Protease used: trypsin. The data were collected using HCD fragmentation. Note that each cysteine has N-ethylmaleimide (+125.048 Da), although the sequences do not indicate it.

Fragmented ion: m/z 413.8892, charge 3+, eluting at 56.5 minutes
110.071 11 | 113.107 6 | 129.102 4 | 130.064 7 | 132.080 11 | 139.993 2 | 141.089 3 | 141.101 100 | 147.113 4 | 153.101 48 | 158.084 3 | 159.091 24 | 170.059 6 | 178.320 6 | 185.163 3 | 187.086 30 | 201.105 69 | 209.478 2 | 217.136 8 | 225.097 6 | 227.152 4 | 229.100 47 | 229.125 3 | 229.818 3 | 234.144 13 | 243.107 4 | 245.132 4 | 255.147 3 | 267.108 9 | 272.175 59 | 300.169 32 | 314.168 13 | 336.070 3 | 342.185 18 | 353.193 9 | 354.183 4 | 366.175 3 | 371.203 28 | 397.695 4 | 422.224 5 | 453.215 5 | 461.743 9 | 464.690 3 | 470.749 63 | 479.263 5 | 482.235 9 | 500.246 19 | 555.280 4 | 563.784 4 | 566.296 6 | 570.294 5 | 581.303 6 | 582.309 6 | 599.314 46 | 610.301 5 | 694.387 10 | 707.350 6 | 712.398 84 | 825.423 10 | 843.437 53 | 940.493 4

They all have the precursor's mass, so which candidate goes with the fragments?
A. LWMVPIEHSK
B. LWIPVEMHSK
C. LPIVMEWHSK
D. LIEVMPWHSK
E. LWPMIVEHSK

Candidate E.

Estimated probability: 99%
Fragment assignments: 110.071 = immonium H | 129.102 = y1-18 | 147.113 = y1 | 159.091 = immonium W | 201.105 = internal PM-28 | 217.136 = internal MI-28 | 225.097 = internal HS | 229.100 = internal PM | 234.144 = y2 | 245.132 = internal MI | 267.108 = internal EH | 272.175 = a2 | 300.169 = b2 | 314.168 = y8^3+ | 342.185 = internal PMI | 353.193 = y3-18 | 366.175 = internal VEH | 371.203 = y3 | 422.224 = y7^2+ | 461.743 = y8-18^2+ | 470.749 = y8^2+ | 479.263 = internal IVEH | 482.235 = y4-18 | 500.246 = y4 | 555.280 = y9-17^2+ | 563.784 = y9^2+ | 570.294 = internal PMIVE | 581.303 = y5-18 | 599.314 = y5 | 694.387 = y6-18 | 707.350 = internal PMIVEH | 712.398 = y6 | 825.423 = y7-18 | 843.437 = y7 | 940.493 = y8